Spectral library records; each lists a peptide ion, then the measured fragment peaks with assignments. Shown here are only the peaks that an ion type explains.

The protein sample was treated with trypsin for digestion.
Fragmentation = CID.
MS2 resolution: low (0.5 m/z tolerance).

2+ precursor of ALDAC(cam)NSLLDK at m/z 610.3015
185.1=5.4 [b2]
262.2=5.2 [y2]
300.2=7.7 [b3]
371.2=4.2 [b4]
375.3=6.2 [y3]
488.3=3.2 [y4]
518.3=14.2 [y9 2+]
531.3=2.6 [b5]
689.4=16.9 [y6]
845.5=4.0 [b8]
849.4=26.6 [y7]
902.5=15.1 [y8-H2O]
920.5=100.0 [y8]
921.5=25.3 [y8 iso1]
941.5=3.6 [b9-NH3]
958.4=7.7 [b9]
1017.6=3.1 [y9-H2O]
1035.5=52.0 [y9]
1073.6=8.0 [b10]
Match probability: 0.99